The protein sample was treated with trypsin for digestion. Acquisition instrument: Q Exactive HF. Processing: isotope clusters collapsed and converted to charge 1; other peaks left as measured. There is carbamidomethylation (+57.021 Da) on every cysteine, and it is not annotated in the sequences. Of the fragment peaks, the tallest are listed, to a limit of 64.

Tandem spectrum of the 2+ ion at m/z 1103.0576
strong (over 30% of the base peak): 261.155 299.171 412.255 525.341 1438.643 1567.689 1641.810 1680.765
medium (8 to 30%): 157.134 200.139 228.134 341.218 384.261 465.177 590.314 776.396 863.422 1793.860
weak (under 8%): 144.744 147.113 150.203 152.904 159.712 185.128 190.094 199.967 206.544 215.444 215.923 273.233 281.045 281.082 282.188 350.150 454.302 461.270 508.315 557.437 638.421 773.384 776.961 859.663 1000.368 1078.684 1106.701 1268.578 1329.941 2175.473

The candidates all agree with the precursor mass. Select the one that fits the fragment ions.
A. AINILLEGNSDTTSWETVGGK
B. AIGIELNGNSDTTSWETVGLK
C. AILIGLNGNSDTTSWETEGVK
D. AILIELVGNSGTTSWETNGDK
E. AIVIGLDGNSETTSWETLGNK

A, namely AINILLEGNSDTTSWETVGGK.

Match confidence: 99%
Fragment annotation: y_1 = 147.113 | y_3 = 261.155 | y_5 = 461.270 | y_6 = 590.314 | y_7 = 776.396 | y_8 = 863.422 | y_14 = 1438.643 | y_15 = 1567.689 | y_16 = 1680.765 | y_17 = 1793.860 | b_2 = 185.128 | b_3 = 299.171 | b_4 = 412.255 | b_5 = 525.341 | b_6 = 638.421 | b_5-NH3 = 508.315 | a_2 = 157.134 | a_4 = 384.261 | internal IN-CO = 200.139 | internal IN = 228.134 | internal INI = 341.218 | internal INIL = 454.302